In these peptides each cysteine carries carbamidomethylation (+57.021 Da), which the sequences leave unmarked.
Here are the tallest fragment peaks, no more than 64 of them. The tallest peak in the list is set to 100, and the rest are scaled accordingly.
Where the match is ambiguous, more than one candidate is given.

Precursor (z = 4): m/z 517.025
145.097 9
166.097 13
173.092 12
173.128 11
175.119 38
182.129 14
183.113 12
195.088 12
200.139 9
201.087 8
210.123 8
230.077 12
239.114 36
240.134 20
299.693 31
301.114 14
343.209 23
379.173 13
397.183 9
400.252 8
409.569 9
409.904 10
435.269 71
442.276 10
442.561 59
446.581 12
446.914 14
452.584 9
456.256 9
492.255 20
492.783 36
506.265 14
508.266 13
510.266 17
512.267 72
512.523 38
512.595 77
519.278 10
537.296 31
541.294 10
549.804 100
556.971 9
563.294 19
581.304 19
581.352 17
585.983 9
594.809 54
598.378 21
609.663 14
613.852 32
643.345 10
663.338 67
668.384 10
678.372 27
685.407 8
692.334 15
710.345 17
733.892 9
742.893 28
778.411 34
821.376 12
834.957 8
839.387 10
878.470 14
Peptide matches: {"HTASLAEEKNDALSPAVRR": "very strong, 99%"}
Molecular formula: C86H145N29O30
Share of listed intensity explained: 62%
Backbone bonds with an ion: 14 of 18
From protein: Dihydrolipoyllysine-residue succinyltransferase component of 2-oxoglutarate dehydrogenase complex (sucB, B6EHV5)
Measured neutral mass: 2064.071 Da
Residues whose order the peaks leave open: A12-L13, P15-R18
What each peak is: 145.097 is internal-TA-CO, 173.092 is internal-TA, 175.119 is y1, 201.087 is internal-AE, 230.077 is internal-ND, 239.114 is b2, 299.693 is y5(2+), 301.114 is internal-NDA, 343.209 is y6(2+), 379.173 is b4-H2O, 397.183 is b4, 409.569 is y11(3+), 409.904 is y11(3+) iso1, 435.269 is y8(2+), 452.584 is y12(3+), 492.255 is b5-H2O, 492.783 is y9(2+), 510.266 is b5, 512.523 is precursor-H2O(4+), 519.278 is y14(3+), 541.294 is y10-NH3(2+), 549.804 is y10(2+), 556.971 is y15(3+), 563.294 is b6-H2O, 581.304 is b6, 581.352 is y5-NH3, 585.983 is y16(3+), 598.378 is y5, 609.663 is y17(3+), 613.852 is y11(2+), 643.345 is y18(3+), 668.384 is y6-NH3, 678.372 is y12(2+), 685.407 is y6, 692.334 is b7-H2O, 710.345 is b7, 733.892 is y13-H2O(2+), 742.893 is y13(2+), 778.411 is y14(2+), 821.376 is b8-H2O, 834.957 is y15(2+), 839.387 is b8, 878.470 is y16(2+)

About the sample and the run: Species of origin: Aliivibrio salmonicida LFI1238. Recorded for this sample: strain: LFI1238; medium: minimal medium with 1% beta-chitin as sole carbon source; time: mid-exponential phase. Digestion was done with trypsin. Acquired on Q Exactive with HCD.